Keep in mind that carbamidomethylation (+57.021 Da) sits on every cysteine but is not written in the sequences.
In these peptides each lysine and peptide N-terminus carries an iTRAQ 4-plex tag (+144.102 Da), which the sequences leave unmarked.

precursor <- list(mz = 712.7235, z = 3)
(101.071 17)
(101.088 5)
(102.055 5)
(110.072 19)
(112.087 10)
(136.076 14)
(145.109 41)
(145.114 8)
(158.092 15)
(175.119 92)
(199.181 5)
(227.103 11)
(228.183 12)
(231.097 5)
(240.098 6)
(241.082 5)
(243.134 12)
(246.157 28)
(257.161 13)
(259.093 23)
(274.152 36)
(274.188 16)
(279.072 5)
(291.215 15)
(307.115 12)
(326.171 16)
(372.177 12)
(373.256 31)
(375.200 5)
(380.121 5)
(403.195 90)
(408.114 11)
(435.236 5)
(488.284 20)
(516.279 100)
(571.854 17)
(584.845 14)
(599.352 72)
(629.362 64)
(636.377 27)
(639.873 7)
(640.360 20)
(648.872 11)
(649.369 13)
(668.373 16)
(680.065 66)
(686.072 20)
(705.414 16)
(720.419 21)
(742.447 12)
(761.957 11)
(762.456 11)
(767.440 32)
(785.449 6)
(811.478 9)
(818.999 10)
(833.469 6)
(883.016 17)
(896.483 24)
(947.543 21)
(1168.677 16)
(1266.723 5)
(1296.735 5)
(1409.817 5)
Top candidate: EEIIIQKEVS[+79.9663]PEVVR (high)
Modified residues: phosphorylation on S10
Monoisotopic mass: 2135.1483 Da
Share of listed intensity explained: 78%
Backbone bonds with an ion: 11 of 14
Observed mass: 2135.149 Da
Fragment assignments: 101.071 -> imm Q, 102.055 -> imm E, 112.087 -> imm R-NH3, 145.109 -> intact tag, 158.092 -> y1-NH3, 175.119 -> y1, 227.103 -> int. PE, 243.134 -> int. EI, 246.157 -> a1, 257.161 -> y2-NH3, 274.152 -> b1, 274.188 -> y2, 326.171 -> int. PEV, 373.256 -> y3, 375.200 -> a2, 403.195 -> b2, 488.284 -> a3, 516.279 -> b3, 571.854 -> b7(2+), 584.845 -> y9-H3PO4(2+), 599.352 -> y5, 629.362 -> b4, 636.377 -> b8(2+), 648.872 -> y10-H3PO4(2+), 649.369 -> y10-H3PO4(2+) iso1, 668.373 -> y6-H3PO4, 680.065 -> prec-H3PO4(3+), 705.414 -> y11-H3PO4(2+), 720.419 -> b10-H3PO4(2+), 742.447 -> b5, 761.957 -> y12-H3PO4(2+), 762.456 -> y12-H3PO4(2+) iso1, 767.440 -> y7-H3PO4, 833.469 -> b12-H3PO4(2+), 896.483 -> y8-H3PO4, 1168.677 -> y9-H3PO4, 1296.735 -> y10-H3PO4, 1409.817 -> y11-H3PO4

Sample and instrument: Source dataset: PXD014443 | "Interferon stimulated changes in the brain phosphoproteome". Sample: Mus musculus. Urea/thiourea lysis, reduction/alkylation, trypsin digestion, 4-plex iTRAQ labelling, phosphopeptide enrichment into single, multi and non-phosphorylated pools, offline HILIC fractionation (10 fractions), DDA on Q Exactive Plus. Experimental condition: material: primary astrocytes; extract: singly phosphorylated peptides; fraction: 2. The sample was digested using trypsin.